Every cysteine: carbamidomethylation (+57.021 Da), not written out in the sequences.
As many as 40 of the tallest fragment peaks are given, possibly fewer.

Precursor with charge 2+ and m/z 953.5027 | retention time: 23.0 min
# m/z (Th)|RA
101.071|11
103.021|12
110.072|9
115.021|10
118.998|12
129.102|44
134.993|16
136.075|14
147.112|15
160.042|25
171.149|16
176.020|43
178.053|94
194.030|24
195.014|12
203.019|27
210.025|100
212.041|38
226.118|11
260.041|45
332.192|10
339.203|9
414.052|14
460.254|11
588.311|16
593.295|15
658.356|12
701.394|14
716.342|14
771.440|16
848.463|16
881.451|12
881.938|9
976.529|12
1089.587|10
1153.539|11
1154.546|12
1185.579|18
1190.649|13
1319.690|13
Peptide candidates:
- LTEDKETLQFLQQNAK, probability 99%
Calculated monoisotopic mass: 1904.9844 Da; Precursor error: +3.4 ppm; Share of listed intensity explained: 24%; Bond coverage: 10 of 15; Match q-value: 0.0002; Protein match: Gamma-tubulin complex component 2 (Tubgcp2, Q921G8); Residues: 88-103; Measured neutral mass: 1904.991 Da
Annotation: 129.102 is y1-H2O, 848.463 is y7, 588.311 is y5, 147.112 is y1, 716.342 is b6, 701.394 is y6, 1190.649 is y10, 1319.690 is y11, 976.529 is y8, 460.254 is y4, 101.071 is Q immonium, 332.192 is y3, 1089.587 is y9

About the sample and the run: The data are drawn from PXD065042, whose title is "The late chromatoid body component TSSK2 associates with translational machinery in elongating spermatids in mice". Species sampled: Mus musculus. Experimental condition: strain: C57BL/6; material: testis lysate; treatment: anti-TSSK2 immunoprecipitation; extract: co-immunoprecipitation on Protein G beads. enzyme=trypsin. Instrument: Q Exactive HF; fragmentation: HCD.